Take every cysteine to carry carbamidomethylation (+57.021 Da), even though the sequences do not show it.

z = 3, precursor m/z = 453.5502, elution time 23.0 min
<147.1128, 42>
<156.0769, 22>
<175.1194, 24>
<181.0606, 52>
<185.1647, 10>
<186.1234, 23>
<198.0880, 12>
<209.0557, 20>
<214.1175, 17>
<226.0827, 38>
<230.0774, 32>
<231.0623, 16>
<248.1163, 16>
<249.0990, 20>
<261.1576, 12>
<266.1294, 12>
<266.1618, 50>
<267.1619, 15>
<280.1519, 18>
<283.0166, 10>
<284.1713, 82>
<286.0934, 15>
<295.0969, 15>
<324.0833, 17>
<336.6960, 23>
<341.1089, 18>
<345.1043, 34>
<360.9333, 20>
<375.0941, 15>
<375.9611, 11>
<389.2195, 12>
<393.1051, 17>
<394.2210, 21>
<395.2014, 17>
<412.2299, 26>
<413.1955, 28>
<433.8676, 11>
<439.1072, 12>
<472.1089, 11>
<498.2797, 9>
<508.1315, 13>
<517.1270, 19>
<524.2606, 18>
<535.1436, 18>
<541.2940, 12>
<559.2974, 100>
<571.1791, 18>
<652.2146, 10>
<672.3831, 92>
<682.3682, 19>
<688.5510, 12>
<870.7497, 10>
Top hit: ENDDNVLFQHK
Reliability: high, 99%
Theoretical neutral mass: 1357.6262 Da | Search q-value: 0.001 | Neutral mass: 1357.629 Da | Residues the ladder does not order: E1-V6
Fragment assignments:
y1 147.1128
b2-H2O 226.0827
y2-H2O 266.1618
y4^2 280.1519
y2 284.1713
y5^2 336.6960
b3-H2O 341.1089
int NDD 345.1043
int LFQ 389.2195
y3-H2O 394.2210
y3-NH3 395.2014
y3 412.2299
int FQH 413.1955
y4 559.2974
y5 672.3831

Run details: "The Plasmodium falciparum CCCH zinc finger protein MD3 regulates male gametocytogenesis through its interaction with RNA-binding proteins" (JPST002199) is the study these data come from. Recorded for this sample: organism: Plasmodium falciparum. Proteolysis was carried out with trypsin. The spectra were recorded with HCD fragmentation.